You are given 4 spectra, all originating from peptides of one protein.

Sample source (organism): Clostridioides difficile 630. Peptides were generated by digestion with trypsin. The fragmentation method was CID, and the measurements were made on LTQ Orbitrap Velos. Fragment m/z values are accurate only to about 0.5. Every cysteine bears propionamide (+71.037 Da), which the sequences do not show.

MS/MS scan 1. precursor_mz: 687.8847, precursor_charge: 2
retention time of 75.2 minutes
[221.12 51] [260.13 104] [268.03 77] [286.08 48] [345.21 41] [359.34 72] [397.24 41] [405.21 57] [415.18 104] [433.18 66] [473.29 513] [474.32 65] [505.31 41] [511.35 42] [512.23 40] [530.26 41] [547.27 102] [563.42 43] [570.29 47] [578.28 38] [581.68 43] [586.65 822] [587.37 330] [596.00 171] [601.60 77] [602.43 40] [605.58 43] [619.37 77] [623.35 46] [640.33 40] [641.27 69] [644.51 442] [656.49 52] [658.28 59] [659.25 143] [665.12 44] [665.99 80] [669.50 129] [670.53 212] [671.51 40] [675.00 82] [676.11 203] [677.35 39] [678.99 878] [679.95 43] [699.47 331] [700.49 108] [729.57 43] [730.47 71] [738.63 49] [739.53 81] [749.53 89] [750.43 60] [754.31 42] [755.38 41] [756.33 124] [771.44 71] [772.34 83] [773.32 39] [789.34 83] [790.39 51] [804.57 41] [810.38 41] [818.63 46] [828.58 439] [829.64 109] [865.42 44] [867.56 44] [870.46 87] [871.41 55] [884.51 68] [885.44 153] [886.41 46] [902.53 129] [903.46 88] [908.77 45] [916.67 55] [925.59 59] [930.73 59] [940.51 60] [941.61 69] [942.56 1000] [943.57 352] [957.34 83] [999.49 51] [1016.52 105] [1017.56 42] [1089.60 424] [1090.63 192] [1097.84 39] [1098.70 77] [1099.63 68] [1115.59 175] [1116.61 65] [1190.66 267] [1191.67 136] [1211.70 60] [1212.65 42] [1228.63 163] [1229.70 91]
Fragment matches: {"y2": 260.13, "y3": 359.34, "y4": 473.29, "y6": 699.47, "y7": 828.58, "y8": 942.56, "y9": 1089.60, "y10": 1190.66, "y10(2+)": 596.00, "y11(2+)": 644.51, "b3": 286.08, "b4": 433.18, "b5": 547.27, "b7": 789.34, "b8": 902.53, "b9": 1016.52, "b10": 1115.59, "b11": 1228.63, "y8-NH3": 925.59, "b3-H2O": 268.03, "b4-H2O": 415.18, "b5-NH3": 530.26, "b6-H2O": 658.28, "b6-NH3": 659.25, "b7-H2O": 771.44, "b7-NH3": 772.34, "b8-H2O": 884.51, "b8-NH3": 885.44, "b9-NH3": 999.49, "b11-NH3": 1211.70, "a4": 405.21, "p-H2O(2+)": 678.99, "y4 isotope": 474.32, "y6 isotope": 700.49, "b7-NH3 isotope": 773.32, "b7 isotope": 790.39, "y7 isotope": 829.64, "b8-NH3 isotope": 886.41, "b8 isotope": 903.46, "y8 isotope": 943.57, "b9 isotope": 1017.56, "y9 isotope": 1090.63, "b10 isotope": 1116.61, "y10 isotope": 1191.67, "b11-NH3 isotope": 1212.65, "b11 isotope": 1229.70}
Call: SPTFNELINVIK [0.99]

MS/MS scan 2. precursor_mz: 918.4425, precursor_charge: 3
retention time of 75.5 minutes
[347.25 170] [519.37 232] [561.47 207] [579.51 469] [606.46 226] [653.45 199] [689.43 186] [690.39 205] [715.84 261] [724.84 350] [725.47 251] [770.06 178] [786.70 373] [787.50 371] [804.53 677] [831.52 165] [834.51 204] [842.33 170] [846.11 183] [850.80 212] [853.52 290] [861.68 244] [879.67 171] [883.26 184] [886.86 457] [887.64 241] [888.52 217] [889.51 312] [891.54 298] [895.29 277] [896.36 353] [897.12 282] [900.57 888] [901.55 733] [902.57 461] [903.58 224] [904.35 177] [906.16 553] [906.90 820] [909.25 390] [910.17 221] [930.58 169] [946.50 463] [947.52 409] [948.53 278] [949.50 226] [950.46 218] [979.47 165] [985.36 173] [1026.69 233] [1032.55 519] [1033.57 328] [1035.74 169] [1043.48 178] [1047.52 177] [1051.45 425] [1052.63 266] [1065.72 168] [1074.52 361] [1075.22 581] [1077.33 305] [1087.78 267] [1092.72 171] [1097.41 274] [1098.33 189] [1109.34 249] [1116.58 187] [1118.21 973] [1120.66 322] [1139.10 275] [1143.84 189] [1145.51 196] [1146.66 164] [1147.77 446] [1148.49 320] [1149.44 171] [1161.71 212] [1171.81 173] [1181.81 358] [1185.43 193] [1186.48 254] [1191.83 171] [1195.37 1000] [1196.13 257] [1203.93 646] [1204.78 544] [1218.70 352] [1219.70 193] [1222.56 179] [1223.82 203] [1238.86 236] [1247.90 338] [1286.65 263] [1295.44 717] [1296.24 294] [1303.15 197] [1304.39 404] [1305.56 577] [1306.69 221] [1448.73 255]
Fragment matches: {"y3": 347.25, "y5": 561.47, "y6": 690.39, "y7": 804.53, "y9": 1032.55, "y10": 1161.71, "y11": 1218.70, "y12": 1305.56, "y12(2+)": 653.45, "y15(2+)": 831.52, "y19(2+)": 1074.52, "y20(2+)": 1118.21, "b4": 519.37, "b5": 606.46, "b8": 979.47, "b12": 1448.73, "b12(2+)": 724.84, "b15(2+)": 861.68, "b20(2+)": 1147.77, "b21(2+)": 1203.93, "b22(2+)": 1247.90, "b23(2+)": 1304.39, "y9 isotope": 1033.57, "y11 isotope": 1219.70, "y12 isotope": 1306.69}
Call: QYNISPEM(+15.99)LENISGELDNETLSLK [0.99]

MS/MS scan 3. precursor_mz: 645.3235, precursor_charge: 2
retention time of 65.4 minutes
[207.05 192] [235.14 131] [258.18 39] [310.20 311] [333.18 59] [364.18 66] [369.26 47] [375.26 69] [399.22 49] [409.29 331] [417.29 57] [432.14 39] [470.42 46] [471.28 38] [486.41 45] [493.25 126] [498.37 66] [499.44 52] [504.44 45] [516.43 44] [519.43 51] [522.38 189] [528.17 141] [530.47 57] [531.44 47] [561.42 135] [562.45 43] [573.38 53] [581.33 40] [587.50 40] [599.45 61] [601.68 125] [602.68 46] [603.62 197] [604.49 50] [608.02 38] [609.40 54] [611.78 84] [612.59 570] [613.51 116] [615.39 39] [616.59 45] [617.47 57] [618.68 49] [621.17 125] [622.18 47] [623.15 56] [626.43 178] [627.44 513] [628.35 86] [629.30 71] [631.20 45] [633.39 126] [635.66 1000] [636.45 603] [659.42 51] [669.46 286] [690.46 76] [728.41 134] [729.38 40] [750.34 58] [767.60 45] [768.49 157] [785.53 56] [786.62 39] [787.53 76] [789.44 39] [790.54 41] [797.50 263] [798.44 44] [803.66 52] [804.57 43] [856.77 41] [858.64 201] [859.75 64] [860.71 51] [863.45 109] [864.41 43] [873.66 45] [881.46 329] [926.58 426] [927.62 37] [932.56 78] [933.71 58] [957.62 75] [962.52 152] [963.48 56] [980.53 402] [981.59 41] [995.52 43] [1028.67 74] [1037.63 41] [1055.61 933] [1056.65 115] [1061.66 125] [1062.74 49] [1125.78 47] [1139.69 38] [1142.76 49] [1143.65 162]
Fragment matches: {"y2": 310.20, "y3": 409.29, "y4": 522.38, "y5": 669.46, "y6": 797.50, "y7": 926.58, "y8": 1055.61, "b2": 235.14, "b3": 364.18, "b4": 493.25, "b5": 621.17, "b6": 768.49, "b7": 881.46, "b8": 980.53, "b9": 1143.65, "y4-H2O": 504.44, "y8-H2O": 1037.63, "b6-H2O": 750.34, "b7-H2O": 863.45, "b8-H2O": 962.52, "a2": 207.05, "b5 isotope": 622.18, "y6 isotope": 798.44, "y7 isotope": 927.62, "b8 isotope": 981.59, "y8 isotope": 1056.65}
Call: SFEEQFLVYK [0.99]

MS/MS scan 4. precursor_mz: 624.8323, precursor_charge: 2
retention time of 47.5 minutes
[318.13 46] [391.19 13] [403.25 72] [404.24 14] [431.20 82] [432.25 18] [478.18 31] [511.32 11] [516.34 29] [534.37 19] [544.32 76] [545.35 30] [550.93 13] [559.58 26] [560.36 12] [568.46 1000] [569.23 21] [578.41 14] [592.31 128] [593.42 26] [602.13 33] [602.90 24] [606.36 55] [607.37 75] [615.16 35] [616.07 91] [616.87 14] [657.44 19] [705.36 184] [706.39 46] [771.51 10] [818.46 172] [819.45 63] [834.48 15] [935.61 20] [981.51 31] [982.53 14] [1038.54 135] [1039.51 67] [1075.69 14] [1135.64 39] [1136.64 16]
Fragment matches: {"y3": 391.19, "y4": 478.18, "y5": 592.31, "y6": 705.36, "y7": 818.46, "y8": 981.51, "y9": 1038.54, "y10": 1135.64, "y10(2+)": 568.46, "b4": 431.20, "b5": 544.32, "b6": 657.44, "a4": 403.25, "a5": 516.34, "p-H2O(2+)": 616.07, "b4 isotope": 432.25, "b5 isotope": 545.35, "y5 isotope": 593.42, "y6 isotope": 706.39, "y7 isotope": 819.45, "y8 isotope": 982.53, "y9 isotope": 1039.51, "y10 isotope": 1136.64}
Call: IPGYILNSSER [0.99]

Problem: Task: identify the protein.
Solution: ATP-dependent helicase/deoxyribonuclease subunit B (addB, Q18AP0).

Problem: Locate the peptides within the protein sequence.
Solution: QYNISPEMLENISGELDNETLSLK (134-157), SFEEQFLVYK (635-644), SPTFNELINVIK (708-719), IPGYILNSSER (863-873).

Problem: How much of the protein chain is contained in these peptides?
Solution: The protein has 1155 residues and they cover 57 of them (5%).